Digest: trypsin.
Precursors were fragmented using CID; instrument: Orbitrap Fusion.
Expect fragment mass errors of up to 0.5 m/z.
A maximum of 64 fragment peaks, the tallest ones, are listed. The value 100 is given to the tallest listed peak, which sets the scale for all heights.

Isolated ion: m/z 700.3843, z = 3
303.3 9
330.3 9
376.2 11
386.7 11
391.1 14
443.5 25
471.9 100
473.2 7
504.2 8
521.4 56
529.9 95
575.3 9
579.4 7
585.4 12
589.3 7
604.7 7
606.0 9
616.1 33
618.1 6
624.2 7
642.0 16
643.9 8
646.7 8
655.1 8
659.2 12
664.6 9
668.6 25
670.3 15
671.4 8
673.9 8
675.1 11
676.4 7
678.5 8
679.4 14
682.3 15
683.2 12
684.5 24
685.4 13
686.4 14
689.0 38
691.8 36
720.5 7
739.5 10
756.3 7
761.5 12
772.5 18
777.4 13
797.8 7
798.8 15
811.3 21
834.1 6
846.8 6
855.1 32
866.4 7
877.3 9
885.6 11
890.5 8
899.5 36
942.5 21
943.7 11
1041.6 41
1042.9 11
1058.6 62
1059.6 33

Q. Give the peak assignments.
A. 330.3 = b3 2+ | 386.7 = b4 2+ | 391.1 = y3 | 443.5 = b5 2+ | 471.9 = b6 2+ | 504.2 = y4 | 521.4 = b7 2+ | 529.9 = y10 2+ | 575.3 = y5 | 579.4 = y11 2+ | 664.6 = y13 2+ | 772.5 = b4 | 855.1 = b14 2+ | 885.6 = b5 | 890.5 = y8 | 942.5 = b6 | 943.7 = b6 M+1 | 1041.6 = b7 | 1058.6 = y10 | 1059.6 = y10 M+1

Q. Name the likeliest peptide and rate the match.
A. [+229.1629]-C[+57.0215]VK[+42.0106]LIGVPADAEALSER
Conf.: secure

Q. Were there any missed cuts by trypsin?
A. Missed sites: 0.

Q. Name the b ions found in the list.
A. b3, b4, b5, b6, b7 and b14.